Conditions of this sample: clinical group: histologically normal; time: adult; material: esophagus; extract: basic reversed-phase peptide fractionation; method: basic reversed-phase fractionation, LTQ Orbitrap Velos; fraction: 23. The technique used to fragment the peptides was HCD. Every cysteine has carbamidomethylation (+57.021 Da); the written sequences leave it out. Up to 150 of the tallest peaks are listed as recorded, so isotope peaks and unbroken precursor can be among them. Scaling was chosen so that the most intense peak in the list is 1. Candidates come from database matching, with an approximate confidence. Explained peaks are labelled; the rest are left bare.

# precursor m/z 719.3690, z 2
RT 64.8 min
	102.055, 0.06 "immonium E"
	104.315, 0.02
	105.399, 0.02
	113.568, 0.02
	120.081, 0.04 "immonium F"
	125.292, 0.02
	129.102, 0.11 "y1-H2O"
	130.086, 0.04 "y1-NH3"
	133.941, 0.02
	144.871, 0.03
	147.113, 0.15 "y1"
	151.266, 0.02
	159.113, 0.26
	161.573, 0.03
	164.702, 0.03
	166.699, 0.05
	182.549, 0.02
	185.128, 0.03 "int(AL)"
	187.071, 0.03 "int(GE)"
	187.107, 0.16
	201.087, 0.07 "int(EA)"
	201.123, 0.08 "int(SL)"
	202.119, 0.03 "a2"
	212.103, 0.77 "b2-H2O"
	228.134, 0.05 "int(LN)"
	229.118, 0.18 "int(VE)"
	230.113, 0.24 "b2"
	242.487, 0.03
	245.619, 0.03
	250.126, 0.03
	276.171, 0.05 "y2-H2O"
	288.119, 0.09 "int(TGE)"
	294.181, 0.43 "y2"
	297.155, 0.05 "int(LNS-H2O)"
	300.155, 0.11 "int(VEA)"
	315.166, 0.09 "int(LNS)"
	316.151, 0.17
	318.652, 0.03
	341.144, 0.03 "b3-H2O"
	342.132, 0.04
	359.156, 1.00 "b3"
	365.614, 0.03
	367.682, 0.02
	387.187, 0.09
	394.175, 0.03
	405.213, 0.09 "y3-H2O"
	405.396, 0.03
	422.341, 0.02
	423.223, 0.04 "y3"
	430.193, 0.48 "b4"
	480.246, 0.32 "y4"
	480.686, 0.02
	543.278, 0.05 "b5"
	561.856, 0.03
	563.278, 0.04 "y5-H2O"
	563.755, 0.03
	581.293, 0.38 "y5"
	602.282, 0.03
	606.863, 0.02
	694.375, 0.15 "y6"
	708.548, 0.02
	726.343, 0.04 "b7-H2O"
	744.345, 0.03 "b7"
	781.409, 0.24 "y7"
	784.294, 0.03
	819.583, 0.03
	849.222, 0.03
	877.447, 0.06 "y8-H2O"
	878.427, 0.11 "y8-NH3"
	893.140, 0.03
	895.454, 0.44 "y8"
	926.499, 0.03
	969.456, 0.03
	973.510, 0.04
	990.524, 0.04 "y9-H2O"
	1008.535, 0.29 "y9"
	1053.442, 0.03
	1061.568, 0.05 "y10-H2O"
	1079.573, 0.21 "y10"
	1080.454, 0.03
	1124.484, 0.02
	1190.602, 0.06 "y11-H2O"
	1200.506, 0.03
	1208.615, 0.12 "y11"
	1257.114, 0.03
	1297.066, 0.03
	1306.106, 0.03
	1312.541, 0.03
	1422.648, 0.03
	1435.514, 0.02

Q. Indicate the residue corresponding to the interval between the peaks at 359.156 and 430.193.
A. Measured gap 71.037 versus residue mass 71.037: a match to alanine (A).

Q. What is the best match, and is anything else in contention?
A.
1. (+43.01)-SVEALNSLTGEFK [99%]

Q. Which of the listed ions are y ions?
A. y1, y2, y3, y4, y5, y6, y7, y8, y9, y10 and y11.

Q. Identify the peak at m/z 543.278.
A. Ion b5 is the peak at m/z 543.278: the first 5 residues (SVEAL), charge 1+.

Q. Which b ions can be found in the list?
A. b2, b3, b4, b5 and b7.

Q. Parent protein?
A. Creatine kinase M-type (CKM, P06732), residues 158 to 170.